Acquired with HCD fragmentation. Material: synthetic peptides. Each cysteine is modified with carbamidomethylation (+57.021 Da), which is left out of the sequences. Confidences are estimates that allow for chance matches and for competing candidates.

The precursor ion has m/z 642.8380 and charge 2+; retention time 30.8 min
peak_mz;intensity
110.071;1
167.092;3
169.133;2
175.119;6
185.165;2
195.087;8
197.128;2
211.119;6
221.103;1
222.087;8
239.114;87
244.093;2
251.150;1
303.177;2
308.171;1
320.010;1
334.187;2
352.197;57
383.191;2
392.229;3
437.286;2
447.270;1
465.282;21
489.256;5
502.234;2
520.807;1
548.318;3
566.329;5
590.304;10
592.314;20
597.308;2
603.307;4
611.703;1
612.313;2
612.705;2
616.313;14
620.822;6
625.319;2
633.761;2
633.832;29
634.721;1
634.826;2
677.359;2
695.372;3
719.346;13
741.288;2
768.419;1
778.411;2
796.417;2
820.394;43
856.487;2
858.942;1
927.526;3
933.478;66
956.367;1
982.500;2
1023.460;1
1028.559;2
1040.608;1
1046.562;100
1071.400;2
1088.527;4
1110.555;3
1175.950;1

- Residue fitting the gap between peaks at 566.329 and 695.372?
  Delta = 129.043; match: glutamate (E) (residue mass 129.043).

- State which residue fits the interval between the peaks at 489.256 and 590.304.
  A gap of 101.048 fits threonine (T), residue mass 101.048.

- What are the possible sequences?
  THLLTETWQR (confidence 99%)

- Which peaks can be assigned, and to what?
  m/z 175.119: y1
m/z 303.177: y2
m/z 489.256: y3
m/z 590.304: y4
m/z 719.346: y5
m/z 820.394: y6
m/z 933.478: y7
m/z 1046.562: y8
m/z 592.314: y9^2+
m/z 239.114: b2
m/z 352.197: b3
m/z 465.282: b4
m/z 566.329: b5
m/z 695.372: b6
m/z 796.417: b7
m/z 982.500: b8
m/z 1110.555: b9
m/z 1028.559: y8-H2O
m/z 221.103: b2-H2O
m/z 334.187: b3-H2O
m/z 447.270: b4-H2O
m/z 548.318: b5-H2O
m/z 677.359: b6-H2O
m/z 778.411: b7-H2O
m/z 211.119: a2
m/z 437.286: a4
m/z 768.419: a7
m/z 633.832: precursor-H2O^2+
m/z 251.150: internal HL
m/z 110.071: Imm-H